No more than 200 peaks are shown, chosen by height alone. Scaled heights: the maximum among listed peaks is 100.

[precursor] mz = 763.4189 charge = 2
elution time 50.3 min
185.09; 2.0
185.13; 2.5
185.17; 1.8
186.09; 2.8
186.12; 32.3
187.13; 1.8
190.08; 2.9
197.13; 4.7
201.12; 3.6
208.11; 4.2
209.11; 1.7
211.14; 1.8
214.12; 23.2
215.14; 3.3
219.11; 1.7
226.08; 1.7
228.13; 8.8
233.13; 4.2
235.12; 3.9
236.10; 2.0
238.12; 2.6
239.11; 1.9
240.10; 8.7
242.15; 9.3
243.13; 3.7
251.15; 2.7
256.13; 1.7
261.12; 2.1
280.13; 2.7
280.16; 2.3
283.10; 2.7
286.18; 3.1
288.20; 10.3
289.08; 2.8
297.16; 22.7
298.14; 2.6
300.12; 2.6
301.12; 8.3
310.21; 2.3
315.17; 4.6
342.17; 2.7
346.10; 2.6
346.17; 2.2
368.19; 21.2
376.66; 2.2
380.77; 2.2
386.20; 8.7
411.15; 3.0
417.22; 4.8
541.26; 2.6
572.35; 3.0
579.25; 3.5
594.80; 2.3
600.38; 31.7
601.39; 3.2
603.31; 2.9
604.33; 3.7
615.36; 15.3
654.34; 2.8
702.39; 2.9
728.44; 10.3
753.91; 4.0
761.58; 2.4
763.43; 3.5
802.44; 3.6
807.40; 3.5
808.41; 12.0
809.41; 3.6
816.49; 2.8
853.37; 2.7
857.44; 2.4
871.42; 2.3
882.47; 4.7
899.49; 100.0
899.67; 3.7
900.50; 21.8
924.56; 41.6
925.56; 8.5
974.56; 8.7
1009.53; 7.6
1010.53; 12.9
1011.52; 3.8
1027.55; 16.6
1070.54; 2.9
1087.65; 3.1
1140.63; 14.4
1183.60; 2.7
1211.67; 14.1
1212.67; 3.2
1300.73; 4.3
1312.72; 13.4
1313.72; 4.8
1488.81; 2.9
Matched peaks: 600.38 -> y5+ | 802.44 -> y7+ | 899.49 -> y8+ | 1027.55 -> y9+ | 1140.63 -> y10+ | 1211.67 -> y11+ | 1312.72 -> y12+ | 214.12 -> b2+ | 315.17 -> b3+ | 386.20 -> b4+ | 882.47 -> y8-NH3+ | 1009.53 -> y9-H2O+ | 1010.53 -> y9-NH3+ | 297.16 -> b3-H2O+ | 298.14 -> b3-NH3+ | 368.19 -> b4-H2O+ | 186.12 -> a2+ | 185.09 -> int(PS) | 185.13 -> int(AL) | 201.12 -> int(VT) | 242.15 -> int(LQ) | 286.18 -> int(TAL) | 300.12 -> int(PSD) | 541.26 -> int(PSDLQ) | 654.34 -> int(PSDLQL) | 187.13 -> a2+ iso1 | 601.39 -> y5+ iso1 | 900.50 -> y8+ iso1 | 1212.67 -> y11+ iso1 | 1313.72 -> y12+ iso1
Suggested sequence: NVTALQPSDLQLAR (confidence 0.98)
Modified residues: none
Intensity explained: 58%
Cleavages seen: 7 of 13
Species: Leishmania mexicana

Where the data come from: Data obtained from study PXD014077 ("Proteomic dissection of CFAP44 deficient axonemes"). The sample comes from Leishmania mexicana MHOM/GT/2001/U1103. The study asks how loss of the axonemal protein CFAP44 changes the protein composition of the Leishmania mexicana flagellar axoneme. Flagellar skeletons were purified from CFAP44 knockout promastigotes and the parental Cas9 T7 line and compared by label-free quantitative proteomics. Experimental condition: strain: MHOM/GT/2001/U1103 Cas9 T7; material: flagellar skeletons (axonemes) of promastigotes; genotype: parental (Cas9 T7); extract: detergent- and salt-insoluble flagellar skeleton fraction. Proteolysis: trypsin. Instrument used: Q Exactive. Fragmentation used: HCD.